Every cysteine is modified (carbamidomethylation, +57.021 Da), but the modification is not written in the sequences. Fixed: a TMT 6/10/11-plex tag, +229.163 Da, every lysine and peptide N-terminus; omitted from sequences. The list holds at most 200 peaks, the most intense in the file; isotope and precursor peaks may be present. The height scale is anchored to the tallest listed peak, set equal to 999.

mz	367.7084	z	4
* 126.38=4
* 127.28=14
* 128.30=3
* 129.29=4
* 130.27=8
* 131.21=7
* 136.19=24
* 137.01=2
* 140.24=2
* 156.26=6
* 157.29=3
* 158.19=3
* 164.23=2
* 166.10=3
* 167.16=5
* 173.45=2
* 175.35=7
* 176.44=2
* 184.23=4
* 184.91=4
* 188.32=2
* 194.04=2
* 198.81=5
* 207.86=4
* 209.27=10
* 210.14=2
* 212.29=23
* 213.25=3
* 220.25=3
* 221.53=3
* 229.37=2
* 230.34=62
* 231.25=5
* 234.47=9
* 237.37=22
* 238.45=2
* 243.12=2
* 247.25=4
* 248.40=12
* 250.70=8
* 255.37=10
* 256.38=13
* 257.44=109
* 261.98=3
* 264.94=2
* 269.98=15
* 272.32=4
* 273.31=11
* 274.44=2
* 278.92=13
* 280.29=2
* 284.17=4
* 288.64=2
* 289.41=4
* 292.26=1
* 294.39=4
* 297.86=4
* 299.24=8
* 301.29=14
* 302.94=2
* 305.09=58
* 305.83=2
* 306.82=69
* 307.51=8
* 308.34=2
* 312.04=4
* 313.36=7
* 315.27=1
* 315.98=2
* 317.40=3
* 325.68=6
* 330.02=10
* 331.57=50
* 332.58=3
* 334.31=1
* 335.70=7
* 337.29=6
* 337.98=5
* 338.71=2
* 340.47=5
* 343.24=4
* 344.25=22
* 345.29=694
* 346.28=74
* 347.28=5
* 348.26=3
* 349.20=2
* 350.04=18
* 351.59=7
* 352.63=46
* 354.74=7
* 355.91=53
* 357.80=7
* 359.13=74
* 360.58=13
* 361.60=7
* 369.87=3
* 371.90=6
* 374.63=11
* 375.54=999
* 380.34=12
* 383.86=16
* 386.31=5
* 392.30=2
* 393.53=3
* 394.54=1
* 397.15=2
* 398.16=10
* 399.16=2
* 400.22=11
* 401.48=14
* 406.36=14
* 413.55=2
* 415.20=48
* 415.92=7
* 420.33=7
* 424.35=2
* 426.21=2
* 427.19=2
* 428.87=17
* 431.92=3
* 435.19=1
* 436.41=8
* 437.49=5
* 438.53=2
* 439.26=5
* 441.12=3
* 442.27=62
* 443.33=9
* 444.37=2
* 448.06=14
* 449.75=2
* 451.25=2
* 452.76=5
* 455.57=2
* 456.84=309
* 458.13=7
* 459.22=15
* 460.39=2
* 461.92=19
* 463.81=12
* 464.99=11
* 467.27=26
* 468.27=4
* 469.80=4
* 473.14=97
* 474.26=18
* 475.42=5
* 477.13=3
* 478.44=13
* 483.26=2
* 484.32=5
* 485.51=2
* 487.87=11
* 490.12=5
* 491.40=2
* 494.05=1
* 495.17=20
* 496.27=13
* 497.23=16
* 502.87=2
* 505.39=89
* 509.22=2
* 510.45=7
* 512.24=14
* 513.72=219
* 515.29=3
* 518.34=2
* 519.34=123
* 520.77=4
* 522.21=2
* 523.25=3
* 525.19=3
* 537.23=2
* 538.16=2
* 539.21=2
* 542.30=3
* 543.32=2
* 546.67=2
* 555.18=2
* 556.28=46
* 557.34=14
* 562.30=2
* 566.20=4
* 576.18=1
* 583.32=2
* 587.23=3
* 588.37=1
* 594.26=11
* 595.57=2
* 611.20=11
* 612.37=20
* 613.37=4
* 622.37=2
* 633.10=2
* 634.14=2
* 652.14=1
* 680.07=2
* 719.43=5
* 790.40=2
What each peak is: 257.44 y2^2 +HK | 612.37 y3 +V | 306.82 y3^2 | 456.84 y5^2 +YH | 305.09 y5^3 | 513.72 y6^2 +N | 345.29 b1 +D | 442.27 b2 +P | 556.28 b3 +N | 375.54 y4^2 or y7^3 | 136.19 Y immonium | 443.33 b2 iso1 | 557.34 b3 iso1 | 613.37 y3 iso1
Proposed peptides:
* DPNYHVHK [0.99]
Theoretical neutral mass: 1466.8036 Da; Precursor mass error: +0.6 ppm; Matched intensity: 60%; Cleavages seen: 5 of 7; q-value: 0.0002; Order taken from the database: Y4-H5, H7-K8

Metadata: Organism of origin: Paratrimastix pyriformis. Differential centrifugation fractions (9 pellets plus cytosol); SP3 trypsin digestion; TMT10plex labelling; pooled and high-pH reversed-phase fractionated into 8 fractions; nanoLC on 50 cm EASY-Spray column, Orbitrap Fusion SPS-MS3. Experimental condition: material: cells; tmt channels: differential centrifugation subcellular fractions (LOPIT). Protease used: trypsin. MS2 spectra: CID, acquired on Orbitrap Fusion. Fragment masses are of low resolution, good to about 0.5 m/z.